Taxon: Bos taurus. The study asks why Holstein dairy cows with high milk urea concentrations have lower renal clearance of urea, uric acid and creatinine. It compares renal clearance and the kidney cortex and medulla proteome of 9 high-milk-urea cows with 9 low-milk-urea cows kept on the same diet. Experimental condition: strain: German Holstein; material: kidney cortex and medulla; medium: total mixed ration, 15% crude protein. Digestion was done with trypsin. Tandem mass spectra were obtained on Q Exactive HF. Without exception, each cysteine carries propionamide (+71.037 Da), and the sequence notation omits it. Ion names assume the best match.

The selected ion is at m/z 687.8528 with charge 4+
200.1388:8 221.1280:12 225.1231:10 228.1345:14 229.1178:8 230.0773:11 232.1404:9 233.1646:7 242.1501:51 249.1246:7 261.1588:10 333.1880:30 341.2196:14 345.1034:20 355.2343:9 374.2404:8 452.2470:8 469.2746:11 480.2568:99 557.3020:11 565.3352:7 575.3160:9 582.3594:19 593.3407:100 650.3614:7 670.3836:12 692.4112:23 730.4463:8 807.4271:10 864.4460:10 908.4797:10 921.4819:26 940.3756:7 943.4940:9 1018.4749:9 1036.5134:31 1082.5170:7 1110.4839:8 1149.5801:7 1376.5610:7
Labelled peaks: 232.1404 y2 +GR; 333.1880 y3 +T; 480.2568 y4 +F; 593.3407 y5 +L; 692.4112 y6 +V; 807.4271 y7 +D; 864.4460 y8 +G; 921.4819 y9 +G; 1036.5134 y10 +D; 1149.5801 y11 +L; 242.1501 b2 +LQ; 355.2343 b3 +L; 469.2746 b4 +N; 582.3594 b5 +I; 225.1231 b2-NH3; 452.2470 b4-NH3; 565.3352 b5-NH3; 200.1388 int LN-CO; 221.1280 int FT-CO; 228.1345 int LN; 229.1178 int VE; 230.0773 int DGG; 233.1646 int LF-CO; 249.1246 int FT; 261.1588 int LF; 341.2196 int LNI; 345.1034 int DGGD
Best candidate: LQLNIVEMKDENATLDGGDVLFTGR, probability 99%
From protein: N(G),N(G)-dimethylarginine dimethylaminohydrolase 1 (DDAH1, P56965) | Position in protein: 112-136